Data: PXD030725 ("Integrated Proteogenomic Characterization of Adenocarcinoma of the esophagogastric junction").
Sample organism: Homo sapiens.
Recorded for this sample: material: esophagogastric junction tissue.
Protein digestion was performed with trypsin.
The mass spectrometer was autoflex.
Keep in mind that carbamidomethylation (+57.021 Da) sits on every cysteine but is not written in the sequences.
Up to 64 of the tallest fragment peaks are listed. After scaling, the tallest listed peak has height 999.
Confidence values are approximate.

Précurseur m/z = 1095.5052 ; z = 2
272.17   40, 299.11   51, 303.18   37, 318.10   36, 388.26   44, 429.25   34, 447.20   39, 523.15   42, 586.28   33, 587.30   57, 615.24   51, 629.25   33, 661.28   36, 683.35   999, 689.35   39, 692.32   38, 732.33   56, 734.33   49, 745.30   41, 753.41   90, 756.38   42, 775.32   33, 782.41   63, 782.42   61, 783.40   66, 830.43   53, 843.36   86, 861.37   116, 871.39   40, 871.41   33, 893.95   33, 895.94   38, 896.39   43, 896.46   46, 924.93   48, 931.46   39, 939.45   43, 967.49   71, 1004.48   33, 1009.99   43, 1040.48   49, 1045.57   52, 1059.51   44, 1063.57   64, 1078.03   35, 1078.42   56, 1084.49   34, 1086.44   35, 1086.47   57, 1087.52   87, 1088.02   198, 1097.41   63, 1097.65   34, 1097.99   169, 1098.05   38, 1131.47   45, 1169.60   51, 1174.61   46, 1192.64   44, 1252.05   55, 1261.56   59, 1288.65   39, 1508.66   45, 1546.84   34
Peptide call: EMSADVVCMSLANVPPGEQR (0.90)
PTMs: only the fixed ones
Mass error: +2.0 ppm
Share of listed intensity explained: 33%
Cleavages seen: 7 of 19
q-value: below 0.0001
Order not shown by the fragments: E1-V7, C8-L11, P16-E18, Q19-R20
Annotated peaks:
- 683.35: y6+
- 967.49: y9+
- 1063.57: y10-NH3+
- 782.42: y7+
- 732.33: b7+
- 615.24: b6-H2O+
- 896.46: y8+
- 303.18: y2+
- 586.28: y5+